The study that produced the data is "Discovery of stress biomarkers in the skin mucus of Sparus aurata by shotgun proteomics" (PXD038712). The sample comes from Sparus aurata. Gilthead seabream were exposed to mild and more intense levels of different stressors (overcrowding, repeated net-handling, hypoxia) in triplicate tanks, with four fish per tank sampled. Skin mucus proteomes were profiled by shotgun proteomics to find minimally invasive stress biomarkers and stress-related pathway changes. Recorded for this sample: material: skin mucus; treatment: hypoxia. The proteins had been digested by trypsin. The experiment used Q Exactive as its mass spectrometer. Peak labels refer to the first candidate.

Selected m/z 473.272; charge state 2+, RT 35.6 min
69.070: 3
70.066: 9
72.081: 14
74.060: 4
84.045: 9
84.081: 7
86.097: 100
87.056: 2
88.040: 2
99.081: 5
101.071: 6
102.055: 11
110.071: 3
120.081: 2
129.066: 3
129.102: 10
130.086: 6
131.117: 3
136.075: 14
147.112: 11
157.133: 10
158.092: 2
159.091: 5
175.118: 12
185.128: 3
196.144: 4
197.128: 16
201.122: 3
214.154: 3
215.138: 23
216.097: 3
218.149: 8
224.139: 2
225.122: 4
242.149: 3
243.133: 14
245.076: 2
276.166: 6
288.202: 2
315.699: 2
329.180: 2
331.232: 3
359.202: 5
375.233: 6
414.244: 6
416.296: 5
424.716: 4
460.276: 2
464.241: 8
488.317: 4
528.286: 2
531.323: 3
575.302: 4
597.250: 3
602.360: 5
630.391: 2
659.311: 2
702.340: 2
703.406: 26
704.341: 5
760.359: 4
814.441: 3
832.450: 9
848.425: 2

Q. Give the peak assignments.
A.
* 72.081 = immonium V
* 74.060 = immonium T
* 84.045 = immonium E-H2O
* 86.097 = immonium L/I
* 87.056 = immonium N
* 102.055 = immonium E
* 158.092 = y1-NH3
* 175.118 = y1
* 201.122 = internal VT
* 215.138 = a2
* 216.097 = internal TN
* 225.122 = b2-H2O
* 243.133 = b2
* 276.166 = y2
* 329.180 = internal TNL
* 375.233 = y3
* 488.317 = y4
* 602.360 = y5
* 703.406 = y6
* 814.441 = y7-H2O
* 832.450 = y7

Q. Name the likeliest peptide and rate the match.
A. IETNLVTR - almost certain, 99%
Probably mixed in: QLEDELAK [z=2] - y1 147.112, y2 218.149, b2 242.149, y3 331.232, y4 460.276, y5 575.302, y6 704.341